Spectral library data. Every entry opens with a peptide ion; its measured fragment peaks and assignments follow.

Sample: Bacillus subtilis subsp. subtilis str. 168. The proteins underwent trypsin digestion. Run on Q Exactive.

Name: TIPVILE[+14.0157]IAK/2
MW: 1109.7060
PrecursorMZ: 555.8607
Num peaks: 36
101.071 8
102.055 1
120.081 10
129.102 9 y1-18
130.086 5 y1-17
142.123 5
143.118 4
147.113 10 y1
169.134 60
175.119 3
187.144 100 a2
197.129 41 b2-18
210.558 8
215.139 12 b2
218.150 9 y2
227.175 1 internal IL
257.149 4 internal LE[+14.0157]
310.212 19 internal IPV
331.234 7 y3
370.233 13 internal ILE[+14.0157]
395.300 2
423.297 9 internal IPVI
441.270 4 internal LE[+14.0157]IA
453.269 3
469.301 1 internal VILE[+14.0157]
474.293 11 y4
483.316 2 internal ILE[+14.0157]I
538.351 4
566.355 16 internal PVILE[+14.0157]
587.378 15 y5
637.387 2
679.436 5 internal PVILE[+14.0157]I
700.461 44 y6
750.474 2
799.528 17 y7
896.582 50 y8
Est. probability: 90%